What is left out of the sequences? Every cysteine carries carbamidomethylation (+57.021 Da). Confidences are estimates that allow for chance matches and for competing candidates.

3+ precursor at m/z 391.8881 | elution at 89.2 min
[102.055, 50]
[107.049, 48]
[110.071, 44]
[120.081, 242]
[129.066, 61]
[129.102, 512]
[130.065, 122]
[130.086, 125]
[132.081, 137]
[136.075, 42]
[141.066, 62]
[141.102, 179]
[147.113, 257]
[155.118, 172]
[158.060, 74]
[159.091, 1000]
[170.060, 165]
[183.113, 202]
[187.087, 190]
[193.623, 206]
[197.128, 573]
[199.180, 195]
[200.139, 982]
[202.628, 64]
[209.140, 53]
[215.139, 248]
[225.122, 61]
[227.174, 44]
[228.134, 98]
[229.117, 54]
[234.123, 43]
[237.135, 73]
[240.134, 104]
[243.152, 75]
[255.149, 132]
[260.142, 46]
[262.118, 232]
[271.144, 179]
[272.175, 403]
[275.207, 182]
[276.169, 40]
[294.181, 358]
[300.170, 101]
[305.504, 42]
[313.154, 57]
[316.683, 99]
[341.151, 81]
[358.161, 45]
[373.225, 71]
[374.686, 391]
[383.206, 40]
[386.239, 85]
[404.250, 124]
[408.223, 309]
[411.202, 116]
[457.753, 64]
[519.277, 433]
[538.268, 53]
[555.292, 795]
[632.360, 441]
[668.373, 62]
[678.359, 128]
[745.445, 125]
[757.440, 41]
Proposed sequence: ELWIIDEKK
Match probability: 0.99
Mods: none
Calculated monoisotopic mass: 1172.6441 Da
Error: -1.4 ppm
Intensity explained: 37%
Protein: Electron transfer flavoprotein-ubiquinone oxidoreductase, mitochondrial (Etfdh, Q921G7)
Residues: 276-284
Species: Mus musculus
Order not shown by the fragments: E1-W3
Fragment matches: 159.09 (imm. W), 129.10 (y1-H2O), 632.36 (y5), 519.28 (y4), 147.11 (y1), 215.14 (a2), 193.62 (y3-H2O^2+), 275.21 (y2), 745.45 (y6), 130.09 (y1-NH3), 404.25 (y3), 411.20 (b3-H2O), 316.68 (y5^2+), 386.24 (y3-H2O), 373.23 (y6^2+), 202.63 (y3^2+), 457.75 (y7-NH3^2+), 225.12 (b2-H2O), 102.06 (a1), 260.14 (y4^2+), 358.16 (int(IDE))

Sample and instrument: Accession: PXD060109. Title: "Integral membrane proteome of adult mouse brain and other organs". The sample is from Mus musculus. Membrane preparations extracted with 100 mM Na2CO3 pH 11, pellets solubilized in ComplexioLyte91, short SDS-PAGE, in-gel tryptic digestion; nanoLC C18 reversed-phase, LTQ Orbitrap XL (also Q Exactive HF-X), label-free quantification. Recorded for this sample: genotype: wild type; material: intestine; extract: integral membrane fraction (carbonate-extracted); time: adult. Proteins were cut into peptides with trypsin.